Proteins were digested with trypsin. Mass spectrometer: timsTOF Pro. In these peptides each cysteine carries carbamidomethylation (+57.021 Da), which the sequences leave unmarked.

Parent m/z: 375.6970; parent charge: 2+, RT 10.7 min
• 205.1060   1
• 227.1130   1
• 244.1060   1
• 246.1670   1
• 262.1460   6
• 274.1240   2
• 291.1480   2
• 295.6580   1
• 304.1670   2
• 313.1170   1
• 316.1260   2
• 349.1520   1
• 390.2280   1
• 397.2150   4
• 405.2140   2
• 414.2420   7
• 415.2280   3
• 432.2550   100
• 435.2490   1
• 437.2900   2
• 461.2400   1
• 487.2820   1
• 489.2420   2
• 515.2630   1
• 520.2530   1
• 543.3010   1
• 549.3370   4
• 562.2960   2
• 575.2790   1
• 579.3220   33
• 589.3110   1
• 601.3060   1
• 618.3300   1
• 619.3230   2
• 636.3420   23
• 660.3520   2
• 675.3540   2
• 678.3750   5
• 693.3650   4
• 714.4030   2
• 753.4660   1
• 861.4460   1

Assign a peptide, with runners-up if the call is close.
GGGFGLSR (99%)

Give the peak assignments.
* 262.1460 = y2
* 405.2140 = internal FGLS
* 414.2420 = y4-H2O
* 415.2280 = y4-NH3
* 432.2550 = y4
* 489.2420 = b6
* 562.2960 = y5-NH3
* 579.3220 = y5
* 618.3300 = y6-H2O
* 619.3230 = y6-NH3
* 636.3420 = y6
* 675.3540 = y7-H2O
* 693.3650 = y7

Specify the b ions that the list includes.
b6.

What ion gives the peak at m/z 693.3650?
Ion y7 is the peak at m/z 693.3650: the last 7 residues (GGFGLSR), charge 1+.

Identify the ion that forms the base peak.
It is y4 at m/z 432.2550: the last 4 residues (GLSR), charge 1+.

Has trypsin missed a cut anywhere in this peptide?
No, none.